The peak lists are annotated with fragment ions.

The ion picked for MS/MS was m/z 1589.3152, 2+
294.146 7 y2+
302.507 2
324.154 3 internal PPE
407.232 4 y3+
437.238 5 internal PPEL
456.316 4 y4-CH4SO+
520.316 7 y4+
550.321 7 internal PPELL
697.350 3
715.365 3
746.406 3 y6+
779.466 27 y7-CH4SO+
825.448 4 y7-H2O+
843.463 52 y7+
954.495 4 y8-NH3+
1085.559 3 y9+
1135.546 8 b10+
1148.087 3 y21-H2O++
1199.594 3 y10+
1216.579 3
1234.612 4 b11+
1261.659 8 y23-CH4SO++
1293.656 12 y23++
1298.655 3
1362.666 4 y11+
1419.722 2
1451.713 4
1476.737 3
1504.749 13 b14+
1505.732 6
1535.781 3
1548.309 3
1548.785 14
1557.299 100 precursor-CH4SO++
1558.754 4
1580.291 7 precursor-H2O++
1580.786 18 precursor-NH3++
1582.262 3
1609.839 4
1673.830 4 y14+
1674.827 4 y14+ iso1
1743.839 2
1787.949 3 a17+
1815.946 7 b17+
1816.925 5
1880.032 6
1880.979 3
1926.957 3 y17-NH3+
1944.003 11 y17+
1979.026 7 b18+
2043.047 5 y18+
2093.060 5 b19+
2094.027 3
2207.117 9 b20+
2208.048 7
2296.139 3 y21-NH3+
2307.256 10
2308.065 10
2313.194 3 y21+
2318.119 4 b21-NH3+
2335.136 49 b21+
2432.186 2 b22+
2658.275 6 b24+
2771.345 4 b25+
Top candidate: IYTVDC[Carbamidomethyl]LGNVVGGRPTIYNNQPPELLM[Oxidation]K
Confidence: almost certain, 99%
Modified residues: carbamidomethylation on C6 and oxidation on M27 | Elemental formula: C140H225N37O43S2 | Calculated mass: 3176.5998 Da | Precursor mass error: +5.0 ppm | Explained intensity: 80% | Cleavages seen: 14 of 27 | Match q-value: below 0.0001 | Organism: Nasonia vitripennis | Neutral mass: 3176.616 Da | Residues whose order the peaks leave open: I1-D5, C6-L7, G8-V10, G12-R14, P15-I17, P23-E24, M27-K28

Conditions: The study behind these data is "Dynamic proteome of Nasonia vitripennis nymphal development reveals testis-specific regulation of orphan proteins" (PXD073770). The sample under study is from Nasonia vitripennis. The digestion used trypsin. Instrument for these spectra: Q Exactive HF.